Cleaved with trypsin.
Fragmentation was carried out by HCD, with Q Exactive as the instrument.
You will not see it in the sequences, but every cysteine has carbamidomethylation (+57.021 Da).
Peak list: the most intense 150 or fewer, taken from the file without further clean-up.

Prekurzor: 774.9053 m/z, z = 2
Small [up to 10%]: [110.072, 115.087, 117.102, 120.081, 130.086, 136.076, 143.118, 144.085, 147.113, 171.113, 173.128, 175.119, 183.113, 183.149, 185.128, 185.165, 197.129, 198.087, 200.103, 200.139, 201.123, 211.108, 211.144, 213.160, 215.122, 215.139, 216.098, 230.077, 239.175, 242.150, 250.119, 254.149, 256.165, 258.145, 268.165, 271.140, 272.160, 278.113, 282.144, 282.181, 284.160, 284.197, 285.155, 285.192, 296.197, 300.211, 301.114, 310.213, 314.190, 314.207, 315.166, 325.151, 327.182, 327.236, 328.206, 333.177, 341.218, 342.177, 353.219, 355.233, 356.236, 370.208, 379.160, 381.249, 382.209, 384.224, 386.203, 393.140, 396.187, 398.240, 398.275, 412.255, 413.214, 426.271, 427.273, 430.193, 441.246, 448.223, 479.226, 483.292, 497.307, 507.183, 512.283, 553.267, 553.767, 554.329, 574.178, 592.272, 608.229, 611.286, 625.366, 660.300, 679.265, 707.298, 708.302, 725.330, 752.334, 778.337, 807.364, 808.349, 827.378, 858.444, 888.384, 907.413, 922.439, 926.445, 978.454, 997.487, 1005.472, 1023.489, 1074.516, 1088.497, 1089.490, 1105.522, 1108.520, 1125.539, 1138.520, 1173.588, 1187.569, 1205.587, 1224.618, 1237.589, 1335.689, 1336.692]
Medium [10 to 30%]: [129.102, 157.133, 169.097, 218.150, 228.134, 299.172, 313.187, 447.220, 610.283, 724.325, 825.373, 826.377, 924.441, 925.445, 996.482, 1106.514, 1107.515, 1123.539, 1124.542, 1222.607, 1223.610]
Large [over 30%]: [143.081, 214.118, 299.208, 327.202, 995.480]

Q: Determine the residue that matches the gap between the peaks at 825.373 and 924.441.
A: Gap of 99.068 observed, consistent with residue mass 99.068 for valine (V).

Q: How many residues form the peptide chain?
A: 15 residues long.

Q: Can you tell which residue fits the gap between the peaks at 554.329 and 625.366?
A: That is a gap of 71.037, so it matches alanine (A) (residue mass 71.037).

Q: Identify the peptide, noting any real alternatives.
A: AAAIVQAVTNYNDAK
Confidence in the match: firm
Could also be: n/a

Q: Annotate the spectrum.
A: a2 at 115.087, y1-H2O at 129.102, y1-NH3 at 130.086, immonium Y at 136.076, b2 at 143.081, AV-CO internal at 143.118, b2 13C at 144.085, y1 at 147.113, AI-CO internal at 157.133, AV internal at 171.113, AI internal at 185.128, IV-CO internal at 185.165, TN-H2O internal at 198.087, QA internal at 200.103, y2-H2O at 200.139, y2-NH3 at 201.123, IV internal at 213.160, b3 at 214.118, b3 13C at 215.122, TN internal at 216.098, y2 at 218.150, VQ internal at 228.134, ND internal at 230.077, NY-CO internal at 250.119, AVT-H2O internal at 254.149, AAI internal at 256.165, AVT internal at 272.160, NY internal at 278.113, AIV internal at 284.197, VQA internal at 299.172, a4 at 299.208, a4 13C at 300.211, NDA internal at 301.114, y3-H2O at 315.166, b4 at 327.202, b4 13C at 328.206, y3 at 333.177, IVQ internal at 341.218, AAIV internal at 355.233, AAIV internal 13C at 356.236, TNY internal at 379.160, AVTN internal at 386.203, YND internal at 393.140, VQAV internal at 398.240, a5 at 398.275, AIVQ internal at 412.255, b5 at 426.271, b5 13C at 427.273, y4-NH3 at 430.193, y4 at 447.220, y4 13C at 448.223, NYND internal at 507.183, y10-H2O++ at 553.267, y10-H2O++ 13C at 553.767, b6 at 554.329, y5-H2O at 592.272, y5 at 610.283, y5 13C at 611.286, b7 at 625.366, y6-NH3 at 707.298, y6-NH3 13C at 708.302, y6 at 724.325, y6 13C at 725.330, y7-H2O at 807.364, y7-NH3 at 808.349, y7 at 825.373, y7 13C at 826.377, y7 13C2 at 827.378, y8-NH3 at 907.413, y8 at 924.441, y8 13C at 925.445, y8 13C2 at 926.445, y9-NH3 at 978.454, y9 at 995.480, y9 13C at 996.482, y9 13C2 at 997.487, y10-H2O at 1105.522, y10-NH3 at 1106.514, y10-NH3 13C at 1107.515, y10-NH3 13C2 at 1108.520, y10 at 1123.539, y10 13C at 1124.542, y10 13C2 at 1125.539, y11-NH3 at 1205.587, y11 at 1222.607, y11 13C at 1223.610, y11 13C2 at 1224.618, y12 at 1335.689, y12 13C at 1336.692
Likely interfering peptide: VTLVDTGLNTM(ox)TGGR (2+, m/z 775.90): y1 at 175.119, b3 at 314.207, y7 at 752.334, y9 at 922.439, y10 at 1023.489, y11 at 1138.520, y12 at 1237.589